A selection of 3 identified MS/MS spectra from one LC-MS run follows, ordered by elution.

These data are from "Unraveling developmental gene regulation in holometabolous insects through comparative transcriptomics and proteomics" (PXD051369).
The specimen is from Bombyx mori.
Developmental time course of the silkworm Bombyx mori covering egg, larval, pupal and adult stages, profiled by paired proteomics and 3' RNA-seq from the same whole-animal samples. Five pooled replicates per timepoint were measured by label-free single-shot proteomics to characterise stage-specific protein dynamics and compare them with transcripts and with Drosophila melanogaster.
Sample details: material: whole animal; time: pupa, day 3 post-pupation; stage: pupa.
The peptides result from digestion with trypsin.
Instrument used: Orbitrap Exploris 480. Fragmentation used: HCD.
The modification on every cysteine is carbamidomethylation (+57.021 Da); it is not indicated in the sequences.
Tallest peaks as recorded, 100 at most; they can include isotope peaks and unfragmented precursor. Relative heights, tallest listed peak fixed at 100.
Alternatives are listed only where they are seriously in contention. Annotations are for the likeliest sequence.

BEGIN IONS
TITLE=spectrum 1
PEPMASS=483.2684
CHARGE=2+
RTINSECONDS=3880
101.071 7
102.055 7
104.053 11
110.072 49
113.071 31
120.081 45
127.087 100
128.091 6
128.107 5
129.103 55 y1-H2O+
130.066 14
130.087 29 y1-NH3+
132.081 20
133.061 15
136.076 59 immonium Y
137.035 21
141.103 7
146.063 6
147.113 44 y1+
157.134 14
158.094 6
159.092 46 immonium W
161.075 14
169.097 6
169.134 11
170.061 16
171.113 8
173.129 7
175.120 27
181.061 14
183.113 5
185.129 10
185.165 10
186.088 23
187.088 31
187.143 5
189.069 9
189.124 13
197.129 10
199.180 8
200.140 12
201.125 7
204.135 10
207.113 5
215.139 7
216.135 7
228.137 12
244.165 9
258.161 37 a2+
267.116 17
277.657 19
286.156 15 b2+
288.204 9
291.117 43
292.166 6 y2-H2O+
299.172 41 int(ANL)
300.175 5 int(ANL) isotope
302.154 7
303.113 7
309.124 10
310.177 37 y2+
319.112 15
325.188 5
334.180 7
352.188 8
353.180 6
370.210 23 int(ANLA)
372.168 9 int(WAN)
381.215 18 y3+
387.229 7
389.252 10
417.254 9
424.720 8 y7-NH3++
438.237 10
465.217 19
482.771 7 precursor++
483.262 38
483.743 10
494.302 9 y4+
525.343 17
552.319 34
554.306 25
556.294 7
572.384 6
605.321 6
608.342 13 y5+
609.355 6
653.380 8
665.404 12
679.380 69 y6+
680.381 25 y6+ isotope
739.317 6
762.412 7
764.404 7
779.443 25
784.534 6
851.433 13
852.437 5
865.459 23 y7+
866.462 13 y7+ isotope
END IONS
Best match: VWANLAYK with an M+1 precursor
Est. probability: 99%
Not ruled out: none found
Molecular formula: C47H69N11O11; Intensity explained: 35%; Bonds covered: 7 of 7; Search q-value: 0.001; Order not fixed by the main ion series: none

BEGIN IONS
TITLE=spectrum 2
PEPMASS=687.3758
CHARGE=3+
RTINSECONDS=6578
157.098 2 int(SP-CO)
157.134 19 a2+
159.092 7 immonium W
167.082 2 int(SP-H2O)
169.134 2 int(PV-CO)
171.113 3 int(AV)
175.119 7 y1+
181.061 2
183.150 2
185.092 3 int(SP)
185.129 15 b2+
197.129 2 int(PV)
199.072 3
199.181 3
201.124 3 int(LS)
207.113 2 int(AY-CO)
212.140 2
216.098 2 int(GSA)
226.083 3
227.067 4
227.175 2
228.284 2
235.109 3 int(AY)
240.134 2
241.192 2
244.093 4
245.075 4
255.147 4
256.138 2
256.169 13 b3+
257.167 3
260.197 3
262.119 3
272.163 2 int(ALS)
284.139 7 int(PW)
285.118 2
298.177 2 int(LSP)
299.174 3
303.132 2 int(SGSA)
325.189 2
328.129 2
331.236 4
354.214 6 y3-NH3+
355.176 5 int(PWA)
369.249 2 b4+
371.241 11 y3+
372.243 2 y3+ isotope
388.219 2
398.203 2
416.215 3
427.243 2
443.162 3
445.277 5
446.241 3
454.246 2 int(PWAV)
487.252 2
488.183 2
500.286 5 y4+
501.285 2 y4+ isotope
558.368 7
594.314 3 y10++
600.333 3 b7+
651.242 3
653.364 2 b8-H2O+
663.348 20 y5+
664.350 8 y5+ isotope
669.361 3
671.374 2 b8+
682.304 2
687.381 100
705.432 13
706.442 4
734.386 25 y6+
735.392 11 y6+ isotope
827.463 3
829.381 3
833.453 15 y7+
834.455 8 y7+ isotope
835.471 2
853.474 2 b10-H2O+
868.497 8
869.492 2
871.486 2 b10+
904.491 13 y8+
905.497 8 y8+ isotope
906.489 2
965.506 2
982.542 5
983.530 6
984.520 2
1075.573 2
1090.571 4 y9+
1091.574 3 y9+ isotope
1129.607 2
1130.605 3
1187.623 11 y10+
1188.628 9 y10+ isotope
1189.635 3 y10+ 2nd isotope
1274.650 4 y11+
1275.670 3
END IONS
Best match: AIALSGSALSPWAVAYEPVR with an M+2 precursor
Est. probability: 99%
Not ruled out: none found
Molecular formula: C95H148N24O27; Intensity explained: 53%; Bonds covered: 15 of 19; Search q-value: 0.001; From protein: Carboxylesterase ae27 (101742710, H9IX58); Order not fixed by the main ion series: A1-I2, S5-S7, P18-V19

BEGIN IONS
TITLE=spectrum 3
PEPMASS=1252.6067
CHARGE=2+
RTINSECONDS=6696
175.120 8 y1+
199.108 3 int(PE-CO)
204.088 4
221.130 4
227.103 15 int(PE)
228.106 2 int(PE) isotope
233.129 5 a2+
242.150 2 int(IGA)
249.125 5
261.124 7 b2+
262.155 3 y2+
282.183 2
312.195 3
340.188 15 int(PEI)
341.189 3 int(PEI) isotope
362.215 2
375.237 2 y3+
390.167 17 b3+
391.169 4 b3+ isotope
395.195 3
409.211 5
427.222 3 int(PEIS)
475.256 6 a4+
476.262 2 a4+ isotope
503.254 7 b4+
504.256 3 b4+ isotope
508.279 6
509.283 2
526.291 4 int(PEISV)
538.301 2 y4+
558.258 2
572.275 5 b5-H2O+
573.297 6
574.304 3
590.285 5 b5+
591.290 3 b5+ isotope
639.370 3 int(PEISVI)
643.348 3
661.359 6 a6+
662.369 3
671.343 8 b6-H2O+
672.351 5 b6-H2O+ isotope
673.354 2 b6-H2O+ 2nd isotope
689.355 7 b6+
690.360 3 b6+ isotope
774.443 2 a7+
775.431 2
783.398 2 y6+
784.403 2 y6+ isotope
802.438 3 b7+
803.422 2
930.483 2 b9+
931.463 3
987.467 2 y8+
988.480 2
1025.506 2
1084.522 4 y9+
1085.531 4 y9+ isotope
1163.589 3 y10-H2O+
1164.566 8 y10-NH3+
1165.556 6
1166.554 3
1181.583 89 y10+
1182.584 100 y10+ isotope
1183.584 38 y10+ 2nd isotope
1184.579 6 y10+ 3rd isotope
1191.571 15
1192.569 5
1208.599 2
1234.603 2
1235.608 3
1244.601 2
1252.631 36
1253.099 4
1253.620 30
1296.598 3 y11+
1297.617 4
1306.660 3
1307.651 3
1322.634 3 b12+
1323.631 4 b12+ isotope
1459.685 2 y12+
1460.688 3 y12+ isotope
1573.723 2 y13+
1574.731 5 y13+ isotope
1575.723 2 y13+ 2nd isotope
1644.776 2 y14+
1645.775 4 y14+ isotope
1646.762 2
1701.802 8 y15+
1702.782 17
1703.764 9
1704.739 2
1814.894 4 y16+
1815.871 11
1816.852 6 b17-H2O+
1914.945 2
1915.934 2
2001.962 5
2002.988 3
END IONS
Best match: YPEISVIGANYDPPGFNMYLSR with an M+1 precursor
Est. probability: 90%
Not ruled out: YPEISVIGAN[+0.9840]YDPPGFNMYLSR - 5%
Molecular formula: C115H167N27O34S; Intensity explained: 67%; Bonds covered: 18 of 21; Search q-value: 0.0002; From protein: Thioredoxin reductase-like selenoprotein T homolog CG3887 (A0A8R2AQ52); Order not fixed by the main ion series: Y1-P2, G15-F16, N17-M18